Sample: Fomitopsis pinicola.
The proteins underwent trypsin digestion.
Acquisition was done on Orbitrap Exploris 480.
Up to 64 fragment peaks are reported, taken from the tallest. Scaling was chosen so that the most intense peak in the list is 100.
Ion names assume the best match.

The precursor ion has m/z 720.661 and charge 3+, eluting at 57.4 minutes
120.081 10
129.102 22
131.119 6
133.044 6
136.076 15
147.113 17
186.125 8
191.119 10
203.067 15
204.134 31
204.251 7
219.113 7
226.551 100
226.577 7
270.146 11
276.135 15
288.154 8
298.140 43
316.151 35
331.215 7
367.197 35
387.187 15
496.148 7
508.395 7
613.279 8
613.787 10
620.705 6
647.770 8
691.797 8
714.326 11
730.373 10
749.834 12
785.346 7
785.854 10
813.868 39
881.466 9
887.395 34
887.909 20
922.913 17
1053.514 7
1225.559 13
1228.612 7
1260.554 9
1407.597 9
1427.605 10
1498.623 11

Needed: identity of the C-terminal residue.
K (lysine).

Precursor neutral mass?
Taking the proton mass 1.00728 off the m/z and then multiplying by 3 gives 2158.961 Da.

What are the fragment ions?
120.081 → imm(F)
129.102 → y1-H2O
136.076 → imm(Y)
147.113 → y1
186.125 → y2-H2O
191.119 → int(AF-CO)
203.067 → b2
204.134 → y2
219.113 → int(AF)
276.135 → int(AFG)
288.154 → a3
298.140 → b3-H2O
316.151 → b3
367.197 → y3
387.187 → b4
613.279 → y11^2+
613.787 → y11^2+ isotope
749.834 → y14^2+
785.346 → y15^2+
785.854 → y15^2+ isotope
813.868 → y16^2+
881.466 → y7
887.395 → y17^2+
922.913 → y18^2+
1053.514 → y9
1225.559 → y11
1427.605 → y13

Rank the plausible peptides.
* DSIAFGAASDGDGDRNMIYGK 0.99

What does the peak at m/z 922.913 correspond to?
Peak at m/z 922.913, assigned y18^2+: the last 18 residues (AFGAASDGDGDRNMIYGK), charge 2+.

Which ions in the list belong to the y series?
y1, y2, y3, y7, y9, y11, y13, y14, y15, y16, y17 and y18.

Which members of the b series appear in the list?
b2, b3 and b4.